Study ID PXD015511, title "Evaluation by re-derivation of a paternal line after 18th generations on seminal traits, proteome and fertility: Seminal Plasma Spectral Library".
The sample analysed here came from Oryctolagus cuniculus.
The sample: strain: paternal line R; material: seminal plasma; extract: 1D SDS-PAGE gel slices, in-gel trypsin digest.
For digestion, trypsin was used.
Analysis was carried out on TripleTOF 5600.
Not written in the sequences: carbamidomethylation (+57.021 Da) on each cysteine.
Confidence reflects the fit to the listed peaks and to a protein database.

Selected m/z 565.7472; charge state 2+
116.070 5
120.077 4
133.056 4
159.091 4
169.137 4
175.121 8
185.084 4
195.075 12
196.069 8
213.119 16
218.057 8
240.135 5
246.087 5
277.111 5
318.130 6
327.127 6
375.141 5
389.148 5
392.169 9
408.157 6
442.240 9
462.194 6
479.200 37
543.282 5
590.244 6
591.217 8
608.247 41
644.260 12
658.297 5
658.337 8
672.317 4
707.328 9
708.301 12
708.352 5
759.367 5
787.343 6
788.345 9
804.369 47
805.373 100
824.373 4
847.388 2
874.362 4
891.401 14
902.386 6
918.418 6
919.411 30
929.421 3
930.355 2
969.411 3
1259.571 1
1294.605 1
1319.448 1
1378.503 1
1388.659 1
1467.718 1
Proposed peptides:
* DPNPVESGCR - 99%
PTMs: only the fixed ones
Elemental formula: C44H71N15O18S
Calculated monoisotopic mass: 1129.4822 Da
Explained intensity: 37%
Cleavages seen: 7 of 9
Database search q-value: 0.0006
Source protein: Beta-nerve growth factor (NGF, A0A384V8Y9)
Residues the ladder does not order: D1-P2, G8-C9
Marked peaks:
175.121	y_1+
392.169	y_3+
479.200	y_4+
608.247	y_5+
707.328	y_6+
804.369	y_7+
918.418	y_8+
327.127	b_3+
375.141	y_3-NH3+
590.244	y_5-H2O+
591.217	y_5-NH3+
787.343	y_7-NH3+
195.075	b_2-H2O+